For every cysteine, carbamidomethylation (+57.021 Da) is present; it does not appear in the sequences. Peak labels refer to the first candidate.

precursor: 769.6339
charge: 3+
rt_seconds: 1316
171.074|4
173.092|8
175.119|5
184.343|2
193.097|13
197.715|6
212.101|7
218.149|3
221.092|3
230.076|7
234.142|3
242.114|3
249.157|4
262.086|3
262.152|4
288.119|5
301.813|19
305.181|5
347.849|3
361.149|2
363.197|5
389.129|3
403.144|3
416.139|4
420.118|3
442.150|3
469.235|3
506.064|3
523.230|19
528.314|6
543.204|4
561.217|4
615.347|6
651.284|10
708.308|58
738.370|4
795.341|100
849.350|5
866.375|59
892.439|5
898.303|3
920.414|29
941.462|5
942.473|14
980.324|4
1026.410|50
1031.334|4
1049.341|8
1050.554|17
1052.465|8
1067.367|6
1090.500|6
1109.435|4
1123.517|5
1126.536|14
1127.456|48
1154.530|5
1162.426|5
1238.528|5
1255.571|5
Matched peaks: [(175.119, "y1"), (262.152, "y2"), (363.197, "y3"), (523.230, "y4"), (651.284, "y5"), (708.308, "y6"), (795.341, "y7"), (866.375, "y8"), (1026.410, "y9"), (1127.456, "y10"), (173.092, "b2"), (288.119, "b3"), (403.144, "b4"), (561.217, "b6"), (980.324, "b10"), (1067.367, "b11"), (849.350, "y8-NH3"), (1109.435, "y10-H2O"), (442.150, "b5-H2O"), (543.204, "b6-H2O"), (1049.341, "b11-H2O"), (1162.426, "b12-H2O"), (262.086, "int TC"), (389.129, "int DDGT"), (420.118, "int SCGD")]
What it could be:
  TADDGTSCGDSLTCASGQCTSR - 99%
PTMs: only the fixed ones
Calculated mass: 2305.8845 Da
Precursor error: -2.0 ppm
Bond coverage: 16 of 21
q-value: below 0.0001
Species: Sordaria macrospora
Measured neutral mass: 2305.880 Da

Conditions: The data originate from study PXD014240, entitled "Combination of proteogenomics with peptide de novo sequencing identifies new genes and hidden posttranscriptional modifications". The sample originates from Sordaria macrospora. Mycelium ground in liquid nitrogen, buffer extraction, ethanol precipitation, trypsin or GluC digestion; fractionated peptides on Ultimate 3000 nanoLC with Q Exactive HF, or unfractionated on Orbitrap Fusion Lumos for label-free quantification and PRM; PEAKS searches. Conditions of this sample: strain: R19027 (wild type); genotype: wild type; genome: PRJNA391581; material: mycelium; time: 7 days; medium: BMM liquid medium; method: trypsin digestion, pH 8. Enzyme: trypsin.